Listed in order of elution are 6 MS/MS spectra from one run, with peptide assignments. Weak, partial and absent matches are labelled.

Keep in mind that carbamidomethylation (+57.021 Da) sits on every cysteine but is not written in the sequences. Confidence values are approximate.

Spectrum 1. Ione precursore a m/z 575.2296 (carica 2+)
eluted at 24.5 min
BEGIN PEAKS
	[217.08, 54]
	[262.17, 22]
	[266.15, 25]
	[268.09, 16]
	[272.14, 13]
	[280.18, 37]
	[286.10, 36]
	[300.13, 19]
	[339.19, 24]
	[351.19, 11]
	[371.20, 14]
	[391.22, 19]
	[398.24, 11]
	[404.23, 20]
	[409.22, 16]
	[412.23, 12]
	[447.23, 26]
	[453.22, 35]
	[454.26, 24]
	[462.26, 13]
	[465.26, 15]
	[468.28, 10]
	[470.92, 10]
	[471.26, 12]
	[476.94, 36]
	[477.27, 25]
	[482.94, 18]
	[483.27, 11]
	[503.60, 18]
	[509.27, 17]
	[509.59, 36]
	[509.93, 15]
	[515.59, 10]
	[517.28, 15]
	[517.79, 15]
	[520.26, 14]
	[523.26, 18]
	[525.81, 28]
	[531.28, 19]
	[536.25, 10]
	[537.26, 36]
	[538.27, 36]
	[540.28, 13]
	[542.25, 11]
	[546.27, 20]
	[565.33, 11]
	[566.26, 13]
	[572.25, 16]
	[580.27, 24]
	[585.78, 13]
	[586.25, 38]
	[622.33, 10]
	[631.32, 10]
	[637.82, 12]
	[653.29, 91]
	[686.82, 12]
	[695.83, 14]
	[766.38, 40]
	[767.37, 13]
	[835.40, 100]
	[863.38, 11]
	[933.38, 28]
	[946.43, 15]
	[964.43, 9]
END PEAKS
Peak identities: y2 +EK[Label:2H(4)] at 280.18; y3 +E at 409.22; y4 +E at 538.27; y5 +D at 653.29; y6 +L at 766.38; y7 +S[Phospho] at 933.38; b2 +SE at 217.08; y2-H2O at 262.17; y3-H2O at 391.22; y4-H2O at 520.26; y7-H3PO4 at 835.40; b3-H3PO4 at 286.10
Likeliest peptide: SES[Phospho]LDEEEK[Label:2H(4)]
Probability correct: 98%
Other candidates: none close
PTMs: phosphorylation on S3 and a SILAC label on K9
Formula: C42H65[2H]4N10O25P
Precursor error: +2.0 ppm
Matched intensity: 35%
Cleavages seen: 6 of 8
Protein: cAMP-regulated phosphoprotein 21 (ARPP21, Q9UBL0)
Location: 31-39
Protein's organism: Homo sapiens

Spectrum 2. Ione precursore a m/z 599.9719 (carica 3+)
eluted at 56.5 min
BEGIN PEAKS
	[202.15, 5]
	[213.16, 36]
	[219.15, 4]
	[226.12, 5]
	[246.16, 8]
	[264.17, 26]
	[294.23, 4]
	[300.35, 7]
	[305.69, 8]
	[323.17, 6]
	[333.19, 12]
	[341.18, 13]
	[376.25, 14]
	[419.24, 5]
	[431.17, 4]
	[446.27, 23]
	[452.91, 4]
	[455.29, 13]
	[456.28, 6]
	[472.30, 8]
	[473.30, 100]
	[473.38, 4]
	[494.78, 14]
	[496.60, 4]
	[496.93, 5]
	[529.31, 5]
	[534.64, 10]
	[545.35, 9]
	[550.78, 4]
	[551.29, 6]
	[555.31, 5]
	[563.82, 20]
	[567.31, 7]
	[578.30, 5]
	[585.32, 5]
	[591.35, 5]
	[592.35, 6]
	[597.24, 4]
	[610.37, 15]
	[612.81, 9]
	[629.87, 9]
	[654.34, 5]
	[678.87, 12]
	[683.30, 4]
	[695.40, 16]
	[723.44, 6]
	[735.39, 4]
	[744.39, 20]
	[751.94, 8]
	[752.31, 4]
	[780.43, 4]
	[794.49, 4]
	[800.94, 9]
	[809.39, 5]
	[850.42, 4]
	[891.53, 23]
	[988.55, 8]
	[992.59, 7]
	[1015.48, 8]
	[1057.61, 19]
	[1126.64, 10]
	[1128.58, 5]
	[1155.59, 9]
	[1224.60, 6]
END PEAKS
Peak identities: y3 +PQK[Label:2H(4)] at 376.25; y4 +P at 473.30; y5 +H at 610.37; y5++ at 305.69; y6 +L at 723.44; y7 +A at 794.49; y8 +P at 891.53; y8++ at 446.27; y10 +PS[Phospho] at 1155.59; y10++ at 578.30; b2 +VL at 213.16; y4-H2O at 455.29; y4-NH3 at 456.28; y10-H3PO4 at 1057.61; y10-H3PO4++ at 529.31; y11-H3PO4 at 1224.60; y11-H3PO4++ at 612.81; y12-H3PO4++ at 678.87; y13-H3PO4++ at 744.39; y14-H3PO4++ at 800.94; b5-H3PO4 at 545.35; b7-H3PO4 at 809.39; p-H3PO4+++ at 567.31; internal PQ at 226.12; internal MK[Label:2H(4)] at 264.17; internal PPQ at 323.17; internal PALH at 419.24; internal MK[Label:2H(4)]S[Phospho] at 431.17; internal PS[Phospho]PALH at 683.30
Likeliest peptide: VLMK[Label:2H(4)]S[Phospho]PS[Phospho]PALHPPQK[Label:2H(4)]
Probability correct: 99%
Other candidates: none close
PTMs: a SILAC label on K4, phosphorylation on S5, phosphorylation on S7 and a SILAC label on K15
Formula: C74H118[2H]8N20O25P2S
Precursor error: +2.1 ppm
Matched intensity: 63%
Cleavages seen: 8 of 14
Protein: 3'-5' RNA helicase YTHDC2 (YTHDC2, Q9H6S0)
Location: 1217-1231
Protein's organism: Homo sapiens

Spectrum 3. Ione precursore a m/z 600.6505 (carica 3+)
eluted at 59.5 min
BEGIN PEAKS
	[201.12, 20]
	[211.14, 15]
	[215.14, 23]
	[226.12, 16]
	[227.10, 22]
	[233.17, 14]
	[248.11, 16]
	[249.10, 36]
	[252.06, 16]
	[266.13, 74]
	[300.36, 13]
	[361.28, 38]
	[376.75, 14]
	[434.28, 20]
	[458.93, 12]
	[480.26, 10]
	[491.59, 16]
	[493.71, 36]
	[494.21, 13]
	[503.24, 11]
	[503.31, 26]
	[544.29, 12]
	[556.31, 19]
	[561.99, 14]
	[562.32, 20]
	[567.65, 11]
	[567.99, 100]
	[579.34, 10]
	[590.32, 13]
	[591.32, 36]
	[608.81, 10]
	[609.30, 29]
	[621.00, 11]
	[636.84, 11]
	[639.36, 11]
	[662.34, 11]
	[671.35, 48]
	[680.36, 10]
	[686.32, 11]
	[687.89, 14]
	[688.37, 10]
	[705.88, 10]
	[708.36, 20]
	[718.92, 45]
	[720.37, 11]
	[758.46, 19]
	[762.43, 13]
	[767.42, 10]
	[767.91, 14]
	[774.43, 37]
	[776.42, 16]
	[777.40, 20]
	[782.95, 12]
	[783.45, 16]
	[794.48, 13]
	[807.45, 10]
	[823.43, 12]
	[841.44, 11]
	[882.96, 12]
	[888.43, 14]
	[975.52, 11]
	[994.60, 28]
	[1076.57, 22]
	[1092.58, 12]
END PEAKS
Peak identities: y3 +PLK[Label:2H(4)] at 361.28; y9 at 1092.58; y13++ at 767.91; b2 +HQ at 266.13; b4 +TL at 480.26; b5 +E at 609.30; b6 +V at 708.36; b11++ at 636.84; y7-H3PO4 at 794.48; y9-H3PO4 at 994.60; y13-H3PO4++ at 718.92; y14-H3PO4++ at 782.95; y14-NH3++ at 823.43; b2-H2O at 248.11; b2-NH3 at 249.10; b7-H2O at 777.40; b12-H3PO4++ at 671.35; b14-H3PO4++ at 776.42; p-H3PO4+++ at 567.99; internal SL at 201.12; internal PL at 211.14; internal TL at 215.14; y14-H3PO4++ isotope at 783.45
Likeliest peptide: HQTLEVSLSR[Label:13C(6)]DS[Phospho]PLK[Label:2H(4)]
Probability correct: 95%
Other candidates: none close
PTMs: a heavy SILAC label on R10, phosphorylation on S12 and a SILAC label on K15
Formula: C67[13C]6H121[2H]4N22O28P
Precursor error: +4.1 ppm
Matched intensity: 50%
Cleavages seen: 6 of 14
Protein: NFATC2-interacting protein (NFATC2IP, Q8NCF5)
Location: 358-372
Protein's organism: Homo sapiens

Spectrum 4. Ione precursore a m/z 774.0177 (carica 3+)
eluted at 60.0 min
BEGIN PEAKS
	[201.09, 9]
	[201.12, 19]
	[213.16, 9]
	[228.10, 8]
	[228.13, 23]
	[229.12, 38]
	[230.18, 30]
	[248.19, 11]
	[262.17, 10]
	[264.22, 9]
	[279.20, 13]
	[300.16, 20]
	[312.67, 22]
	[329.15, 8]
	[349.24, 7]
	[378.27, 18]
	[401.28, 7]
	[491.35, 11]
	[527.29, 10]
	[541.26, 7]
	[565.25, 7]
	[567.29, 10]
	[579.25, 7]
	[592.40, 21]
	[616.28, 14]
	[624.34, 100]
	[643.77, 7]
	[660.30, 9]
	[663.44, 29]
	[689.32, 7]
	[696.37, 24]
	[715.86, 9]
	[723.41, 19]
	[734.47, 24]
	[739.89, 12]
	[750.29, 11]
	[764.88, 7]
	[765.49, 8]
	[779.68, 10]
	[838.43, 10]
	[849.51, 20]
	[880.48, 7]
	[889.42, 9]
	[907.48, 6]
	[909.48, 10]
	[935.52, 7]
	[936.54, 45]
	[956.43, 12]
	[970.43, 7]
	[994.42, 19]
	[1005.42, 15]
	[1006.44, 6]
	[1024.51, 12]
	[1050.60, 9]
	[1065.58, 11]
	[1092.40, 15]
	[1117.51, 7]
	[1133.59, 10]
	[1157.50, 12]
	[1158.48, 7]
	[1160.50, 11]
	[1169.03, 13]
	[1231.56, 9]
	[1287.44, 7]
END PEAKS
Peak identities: y2 +QK[Label:2H(4)] at 279.20; y3 +V at 378.27; y4 +I at 491.35; y5 +T at 592.40; y6 +A at 663.44; y7 +A at 734.47; y8 +D at 849.51; y9 +S at 936.54; y10 +E at 1065.58; b10 at 1092.40; y2-NH3 at 262.17; b3-H3PO4 at 228.10; b4-H3PO4 at 329.15; b10-H3PO4 at 994.42; b11-H3PO4 at 1157.50; b11-H3PO4++ at 579.25; b12-H3PO4++ at 643.77
Likeliest peptide: TGS[Phospho]TSSK[Label:2H(4)]EDDYESDAATIVQK[Label:2H(4)]
Probability correct: 40%
Other candidates: T[Phospho]GSTSSK[Label:2H(4)]EDDYESDAATIVQK[Label:2H(4)] [20%]; TGSTSS[Phospho]K[Label:2H(4)]EDDYESDAATIVQK[Label:2H(4)] [15%]; TGSTS[Phospho]SK[Label:2H(4)]EDDYESDAATIVQK[Label:2H(4)] [15%]
Protein: E3 ubiquitin-protein ligase UBR4 (UBR4, Q5T4S7)
Location: 360-380
Protein's organism: Homo sapiens

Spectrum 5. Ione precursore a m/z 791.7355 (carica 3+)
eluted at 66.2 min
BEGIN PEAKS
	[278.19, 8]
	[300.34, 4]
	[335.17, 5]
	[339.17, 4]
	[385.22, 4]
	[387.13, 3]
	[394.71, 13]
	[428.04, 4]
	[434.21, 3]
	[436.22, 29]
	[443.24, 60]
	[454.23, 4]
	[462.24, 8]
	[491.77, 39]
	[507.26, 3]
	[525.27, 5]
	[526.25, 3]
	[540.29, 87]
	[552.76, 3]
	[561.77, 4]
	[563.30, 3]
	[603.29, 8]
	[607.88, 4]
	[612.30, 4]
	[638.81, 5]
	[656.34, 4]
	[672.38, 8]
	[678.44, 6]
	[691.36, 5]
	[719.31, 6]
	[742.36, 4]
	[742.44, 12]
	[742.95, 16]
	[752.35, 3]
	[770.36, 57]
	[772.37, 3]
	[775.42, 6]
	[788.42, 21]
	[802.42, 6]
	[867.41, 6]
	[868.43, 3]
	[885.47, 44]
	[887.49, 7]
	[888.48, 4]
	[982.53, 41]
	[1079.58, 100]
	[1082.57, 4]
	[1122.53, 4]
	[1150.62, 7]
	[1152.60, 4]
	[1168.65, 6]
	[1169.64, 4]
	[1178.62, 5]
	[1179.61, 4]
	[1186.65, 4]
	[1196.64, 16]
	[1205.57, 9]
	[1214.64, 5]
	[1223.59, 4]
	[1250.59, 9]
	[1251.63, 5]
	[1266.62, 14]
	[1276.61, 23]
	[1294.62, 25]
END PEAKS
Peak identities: y2 +PR[Label:13C(6)] at 278.19; y6 at 691.36; y7 +P at 788.42; y7++ at 394.71; y8 +P at 885.47; y8++ at 443.24; y9 +P at 982.53; y9++ at 491.77; y10 +P at 1079.58; y10++ at 540.29; y11 +A at 1150.62; y16++ at 802.42; b6 at 770.36; b7 +P at 867.41; b7++ at 434.21; b9++ +PS at 526.25; b10 +A at 1122.53; b10++ at 561.77; b11 +T at 1223.59; b11++ at 612.30; b12 +A at 1294.62; b4-H3PO4 at 462.24; b6-H3PO4 at 672.38; b6-H2O at 752.35; b7-H3PO4++ at 385.22; b10-H2O++ at 552.76; b11-H2O at 1205.57; b11-H3PO4++ at 563.30; b11-H2O++ at 603.29; b12-H3PO4 at 1196.64; b12-H2O at 1276.61; b12-H2O++ at 638.81; a6 at 742.36; a12 at 1266.62; internal PPSAT at 454.23; internal PPSATA at 525.27
Likeliest peptide: TR[Label:13C(6)]S[Phospho]EPLPPSATAPPPPGPMQPR[Label:13C(6)]
Probability correct: 90%
Other candidates: T[Phospho]R[Label:13C(6)]SEPLPPSATAPPPPGPMQPR[Label:13C(6)] [10%]
PTMs: a heavy SILAC label on R2, phosphorylation on S3 and a heavy SILAC label on R22
Formula: C88[13C]12H162N29O33PS
Precursor error: +4.0 ppm
Matched intensity: 79%
Cleavages seen: 11 of 21
Protein: Histone deacetylase 7 (HDAC7, Q8WUI4)
Location: 356-377
Protein's organism: Homo sapiens

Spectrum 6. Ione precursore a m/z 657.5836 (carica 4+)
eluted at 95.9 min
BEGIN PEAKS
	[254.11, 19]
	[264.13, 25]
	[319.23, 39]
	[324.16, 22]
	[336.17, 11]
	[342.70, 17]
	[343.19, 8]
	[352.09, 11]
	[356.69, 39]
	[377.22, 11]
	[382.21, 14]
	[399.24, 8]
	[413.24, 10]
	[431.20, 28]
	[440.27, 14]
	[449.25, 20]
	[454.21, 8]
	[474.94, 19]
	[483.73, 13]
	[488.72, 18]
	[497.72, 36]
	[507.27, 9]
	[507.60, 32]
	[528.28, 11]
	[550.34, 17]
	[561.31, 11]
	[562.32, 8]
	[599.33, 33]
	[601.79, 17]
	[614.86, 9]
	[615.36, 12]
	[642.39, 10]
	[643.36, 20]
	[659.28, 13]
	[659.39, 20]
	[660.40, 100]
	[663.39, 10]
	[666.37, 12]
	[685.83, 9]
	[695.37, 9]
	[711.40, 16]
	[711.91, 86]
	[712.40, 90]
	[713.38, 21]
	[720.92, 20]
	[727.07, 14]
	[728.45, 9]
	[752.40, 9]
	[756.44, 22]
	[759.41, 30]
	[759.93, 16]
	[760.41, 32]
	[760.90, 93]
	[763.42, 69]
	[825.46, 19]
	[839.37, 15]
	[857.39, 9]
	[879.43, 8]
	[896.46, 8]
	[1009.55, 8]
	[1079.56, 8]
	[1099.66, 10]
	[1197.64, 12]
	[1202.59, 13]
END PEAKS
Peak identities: y3 +PAK[Label:2H(4)] at 319.23; y6 +PPF at 660.40; y10 at 1197.64; y10++ at 599.33; y13++ +PPE at 760.90; y13+++ at 507.60; y20+++ at 759.41; b3 +S[Phospho]PS at 352.09; b6 +PPL at 659.28; b8 +PT at 857.39; b9++ +H at 497.72; y10-H3PO4 at 1099.66; y10-H3PO4++ at 550.34; y11-H3PO4++ at 614.86; y12-H3PO4++ at 663.39; y13-H3PO4++ at 711.91; b3-H3PO4 at 254.11; b6-H3PO4 at 561.31; b8-H2O at 839.37; b9-H3PO4 at 896.46; b9-H2O++ at 488.72; b10-H3PO4 at 1009.55; internal PPE at 324.16; internal PTH at 336.17; internal LPTH at 449.25; internal PPLPTH at 643.36; internal PLPTHI at 659.39; y11-H3PO4++ isotope at 615.36
Likeliest peptide: S[Phospho]PSPPLPTHIPPEPPR[Label:13C(6)]T[Phospho]PPFPAK[Label:2H(4)]
Probability correct: 70%
Other candidates: SPS[Phospho]PPLPTHIPPEPPR[Label:13C(6)]T[Phospho]PPFPAK[Label:2H(4)] [25%]
Protein: Phosphatase and actin regulator 4 (PHACTR4, Q8IZ21)
Location: 342-364
Protein's organism: Homo sapiens

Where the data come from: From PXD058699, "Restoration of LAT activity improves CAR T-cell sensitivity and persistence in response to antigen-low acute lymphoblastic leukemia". Organism(s): Homo sapiens. Sample conditions: strain: Jurkat (CD22BBz CAR clone) co-incubated with NALM6; material: cells; time: 15 min co-incubation; extract: phosphopeptides (TiO2 and Fe-NTA enrichment); fraction: high pH fraction 11. Digestion of the proteins employed trypsin. Tandem mass spectra were obtained on Q Exactive HF-X by means of HCD fragmentation.